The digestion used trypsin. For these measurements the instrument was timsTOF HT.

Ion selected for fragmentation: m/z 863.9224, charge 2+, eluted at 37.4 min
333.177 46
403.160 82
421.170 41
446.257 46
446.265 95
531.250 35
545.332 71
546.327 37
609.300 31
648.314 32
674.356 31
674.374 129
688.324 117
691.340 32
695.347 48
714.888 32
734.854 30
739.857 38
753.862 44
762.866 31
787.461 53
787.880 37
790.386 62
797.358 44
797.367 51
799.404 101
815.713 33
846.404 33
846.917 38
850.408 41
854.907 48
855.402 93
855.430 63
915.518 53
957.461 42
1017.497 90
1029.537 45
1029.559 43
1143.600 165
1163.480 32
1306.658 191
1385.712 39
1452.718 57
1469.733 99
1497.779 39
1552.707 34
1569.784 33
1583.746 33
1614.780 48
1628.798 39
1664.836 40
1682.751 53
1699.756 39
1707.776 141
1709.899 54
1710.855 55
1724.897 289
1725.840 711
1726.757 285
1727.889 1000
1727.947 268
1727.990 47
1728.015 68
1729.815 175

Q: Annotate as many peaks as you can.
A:
* 333.177 = y3+
* 446.257 = y4+
* 545.332 = y5+
* 674.374 = y6+
* 787.461 = y7+
* 915.518 = y8+
* 1029.559 = y9+
* 1143.600 = y10+
* 1306.658 = y11+
* 1469.733 = y12+
* 799.404 = y13++
* 421.170 = b3+
* 1452.718 = y12-NH3+
* 790.386 = y13-H2O++
* 403.160 = b3-H2O+
* 854.907 = parent-H2O++
* 855.402 = parent-NH3++

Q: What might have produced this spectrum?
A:
- EQYYNNQLEVLGEK: 0.99